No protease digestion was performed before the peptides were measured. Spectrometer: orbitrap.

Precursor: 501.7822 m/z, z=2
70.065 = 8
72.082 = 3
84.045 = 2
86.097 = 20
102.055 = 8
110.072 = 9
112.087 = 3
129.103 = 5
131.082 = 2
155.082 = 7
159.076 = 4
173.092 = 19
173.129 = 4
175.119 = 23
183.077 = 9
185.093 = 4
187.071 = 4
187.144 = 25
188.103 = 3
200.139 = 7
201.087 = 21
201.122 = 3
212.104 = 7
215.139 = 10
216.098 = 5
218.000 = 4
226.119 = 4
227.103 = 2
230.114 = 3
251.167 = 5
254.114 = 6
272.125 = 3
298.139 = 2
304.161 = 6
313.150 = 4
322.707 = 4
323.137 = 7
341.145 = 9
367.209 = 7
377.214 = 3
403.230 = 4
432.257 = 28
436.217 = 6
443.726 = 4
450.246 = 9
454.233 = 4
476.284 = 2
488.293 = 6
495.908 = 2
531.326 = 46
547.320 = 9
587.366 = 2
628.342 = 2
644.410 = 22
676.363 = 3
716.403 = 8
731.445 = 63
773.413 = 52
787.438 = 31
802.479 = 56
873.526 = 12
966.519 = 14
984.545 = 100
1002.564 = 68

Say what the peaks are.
[(175.119, "y(1) +R"), (304.161, "y(2) +E"), (432.257, "y(3) +K"), (531.326, "y(4) +V"), (644.410, "y(5) +L"), (322.707, "y(5)^2+"), (731.445, "y(6) +S"), (802.479, "y(7) +A"), (201.087, "b(2) +EA"), (272.125, "b(3) +A"), (183.077, "b(2)-H2O"), (254.114, "b(3)-H2O"), (341.145, "b(4)-H2O"), (454.233, "b(5)-H2O"), (102.055, "a(1)"), (173.092, "a(2)"), (1002.564, "precursor"), (131.082, "internal AS-CO"), (159.076, "internal AS"), (173.129, "internal SL-CO"), (201.122, "internal SL"), (212.104, "internal AAS-H2O"), (230.114, "internal AAS"), (72.082, "immonium V"), (84.045, "immonium E-H2O"), (86.097, "immonium L/I"), (112.087, "immonium R-NH3")]

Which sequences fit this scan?
#1 EAASLVKER (99%)